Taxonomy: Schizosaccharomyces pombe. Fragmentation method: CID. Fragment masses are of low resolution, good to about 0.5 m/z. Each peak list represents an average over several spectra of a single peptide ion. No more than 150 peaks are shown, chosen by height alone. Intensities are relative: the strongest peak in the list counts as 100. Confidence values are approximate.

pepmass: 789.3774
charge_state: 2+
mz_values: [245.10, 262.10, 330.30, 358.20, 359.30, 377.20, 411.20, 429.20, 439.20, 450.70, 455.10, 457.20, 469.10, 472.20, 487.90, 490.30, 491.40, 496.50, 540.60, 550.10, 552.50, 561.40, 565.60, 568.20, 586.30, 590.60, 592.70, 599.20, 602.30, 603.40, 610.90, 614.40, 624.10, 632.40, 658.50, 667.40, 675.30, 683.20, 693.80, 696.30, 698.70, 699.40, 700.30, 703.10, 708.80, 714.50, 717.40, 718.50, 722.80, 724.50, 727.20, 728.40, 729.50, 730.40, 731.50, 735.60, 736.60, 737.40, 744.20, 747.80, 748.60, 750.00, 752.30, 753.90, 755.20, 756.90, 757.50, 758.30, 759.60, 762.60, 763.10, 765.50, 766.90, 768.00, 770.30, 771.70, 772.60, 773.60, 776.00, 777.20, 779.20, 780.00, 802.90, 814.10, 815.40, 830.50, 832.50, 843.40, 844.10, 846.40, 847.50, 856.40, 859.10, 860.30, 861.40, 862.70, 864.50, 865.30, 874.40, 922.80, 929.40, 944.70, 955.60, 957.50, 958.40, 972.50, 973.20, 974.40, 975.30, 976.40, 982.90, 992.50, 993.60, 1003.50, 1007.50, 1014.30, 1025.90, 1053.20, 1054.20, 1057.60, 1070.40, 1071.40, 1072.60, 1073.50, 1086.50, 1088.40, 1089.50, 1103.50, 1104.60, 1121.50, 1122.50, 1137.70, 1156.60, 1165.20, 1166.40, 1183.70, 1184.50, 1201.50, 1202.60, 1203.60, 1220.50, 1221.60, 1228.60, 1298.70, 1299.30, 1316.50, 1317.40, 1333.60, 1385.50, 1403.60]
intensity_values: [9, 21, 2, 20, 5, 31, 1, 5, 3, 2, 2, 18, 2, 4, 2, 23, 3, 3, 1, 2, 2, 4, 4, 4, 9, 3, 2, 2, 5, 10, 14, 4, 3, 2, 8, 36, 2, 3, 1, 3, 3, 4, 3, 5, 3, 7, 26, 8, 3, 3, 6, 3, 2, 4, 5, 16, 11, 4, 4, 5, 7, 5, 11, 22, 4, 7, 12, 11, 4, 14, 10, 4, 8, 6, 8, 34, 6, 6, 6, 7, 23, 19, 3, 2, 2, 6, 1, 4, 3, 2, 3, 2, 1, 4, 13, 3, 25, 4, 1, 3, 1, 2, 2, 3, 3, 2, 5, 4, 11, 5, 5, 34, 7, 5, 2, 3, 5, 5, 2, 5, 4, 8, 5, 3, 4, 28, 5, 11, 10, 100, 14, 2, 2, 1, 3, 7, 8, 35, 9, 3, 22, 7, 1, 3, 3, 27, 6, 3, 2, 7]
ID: DELVEQM[Oxidation]NLLDSR
Assignment confidence: very high
Molecular formula: C64H108N18O26S | Monoisotopic mass: 1576.7403 Da | Share of listed intensity explained: 53% | Cleavages seen: 11 of 12 | Protein match: CUB1 family protein C30C2.08 (SPAC30C2.08, Q9P6K3) | Order not shown by the fragments: D1-E2
Peaks accounted for:
245.10 b2
262.10 y2
358.20 b3
359.30 b3 M+1
377.20 y3
429.20 a4
439.20 b4-H2O
457.20 b4
472.20 y4-H2O
490.30 y4
491.40 y4 M+1
568.20 b5-H2O
586.30 b5
603.40 y5
610.90 y10²⁺
667.40 y11²⁺
696.30 b6-H2O
699.40 y6-H2O
717.40 y6
718.50 y6 M+1
843.40 b7-H2O
846.40 y7-H2O
861.40 b7
864.50 y7
992.50 y8
993.60 y8 M+1
1070.40 b9-H2O
1088.40 b9
1089.50 b9 M+1
1103.50 y9-H2O
1121.50 y9
1122.50 y9 M+1
1184.50 b10-NH3
1201.50 b10
1220.50 y10
1221.60 y10 M+1
1316.50 b11
1317.40 b11 M+1
1333.60 y11
1403.60 b12